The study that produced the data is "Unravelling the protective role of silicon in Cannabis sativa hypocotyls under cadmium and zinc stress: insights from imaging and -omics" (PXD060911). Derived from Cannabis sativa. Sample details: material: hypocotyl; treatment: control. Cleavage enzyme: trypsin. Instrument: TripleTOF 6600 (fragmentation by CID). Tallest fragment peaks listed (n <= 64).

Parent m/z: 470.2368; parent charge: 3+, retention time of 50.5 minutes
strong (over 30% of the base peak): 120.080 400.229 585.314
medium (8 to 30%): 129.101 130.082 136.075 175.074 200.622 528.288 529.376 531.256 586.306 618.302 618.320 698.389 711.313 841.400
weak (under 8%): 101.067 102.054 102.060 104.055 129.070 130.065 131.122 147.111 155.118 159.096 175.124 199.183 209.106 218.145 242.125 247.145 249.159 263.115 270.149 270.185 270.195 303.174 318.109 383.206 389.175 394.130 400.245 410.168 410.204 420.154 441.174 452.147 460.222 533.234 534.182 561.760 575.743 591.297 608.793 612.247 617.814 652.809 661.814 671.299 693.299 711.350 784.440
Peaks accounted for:
* 303.174 = y3
* 400.229 = y4
* 200.622 = y4 2+
* 528.288 = y6
* 585.314 = y7
* 698.389 = y8
* 247.145 = b2
* 711.313 = b6
* 383.206 = y4-NH3
* 693.299 = b6-H2O
* 318.109 = internal DMA
* 410.168 = internal FFD
* 104.055 = Imm-M
* 120.080 = Imm-F
Top candidate: VFFDMAIGGAPAGR
Reliability: 0.90
Formula: C64H97N17O17S | Monoisotopic mass: 1407.6969 Da | Cleavages seen: 6 of 13 | Protein match: Peptidyl-prolyl cis-trans isomerase (G4B88_006676, A0A7J6EG53) | Position in protein: 6-19 | Protein's organism: Cannabis sativa | Precursor neutral mass: 1407.689 Da | Order not shown by the fragments: V1-F2, F3-A6, G9-A10, A12-R14